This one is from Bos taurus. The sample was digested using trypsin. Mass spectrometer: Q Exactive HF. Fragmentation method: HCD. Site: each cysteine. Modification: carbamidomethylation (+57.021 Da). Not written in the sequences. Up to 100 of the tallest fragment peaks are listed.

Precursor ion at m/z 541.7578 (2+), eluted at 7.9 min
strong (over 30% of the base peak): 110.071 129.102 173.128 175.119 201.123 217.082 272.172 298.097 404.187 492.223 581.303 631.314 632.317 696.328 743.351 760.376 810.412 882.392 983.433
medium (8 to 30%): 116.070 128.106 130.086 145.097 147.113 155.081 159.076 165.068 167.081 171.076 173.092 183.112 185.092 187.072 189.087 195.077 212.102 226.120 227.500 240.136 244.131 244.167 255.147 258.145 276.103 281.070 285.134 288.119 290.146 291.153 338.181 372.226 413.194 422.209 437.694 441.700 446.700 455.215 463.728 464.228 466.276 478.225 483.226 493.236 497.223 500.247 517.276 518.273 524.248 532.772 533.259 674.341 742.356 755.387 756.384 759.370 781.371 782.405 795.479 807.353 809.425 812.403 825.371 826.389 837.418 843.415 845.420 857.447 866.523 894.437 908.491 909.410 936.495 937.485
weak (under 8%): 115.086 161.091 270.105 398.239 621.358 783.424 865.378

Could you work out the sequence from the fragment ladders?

Converting the precursor at m/z 541.7578 (2+) to neutral mass gives 1081.501 Da.

Series: y; read from: C-terminus; start: water plus a proton (19.018):
y1 175.119: +156.101 = R
y2 338.181: +163.062 = Y
y3 466.276: +128.095 = K
y4 581.303: +115.027 = D
y5 696.328: +115.025 = a gap consistent with D
y6 825.371: +129.043 = E
y7 882.392: +57.021 = G
y8 983.433: +101.041 = T
Gap from the last y ion to MH+: 99.08 = V

b series read N-terminus first; origin at a proton (1.007):
b2 201.123: +200.116 = perhaps L/I + S, or T + V (order unknown)
b3 258.145: +57.022 = G

That gives VTGE[gap 115.025]DKYR; these steps do not settle the rest.

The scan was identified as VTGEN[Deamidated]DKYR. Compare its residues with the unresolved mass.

N[Deamidated] accounts for the 115.025 gap (calc. 115.027).
Peptide mass: 1081.504 Da (calculated).

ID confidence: firm, 99%
Explained peaks: 882.39: y7, 175.12: y1, 696.33: y5, 173.13: a2, 492.22: y8²⁺, 983.43: y8, 581.30: y4, 404.19: y6-H2O²⁺, 201.12: b2, 466.28: y3, 441.70: y7²⁺, 825.37: y6, 240.14: b3-H2O, 288.12: int. TGE, 183.11: b2-H2O, 258.15: b3, 291.15: y4²⁺, 413.19: y6²⁺, 807.35: y6-H2O, 338.18: y2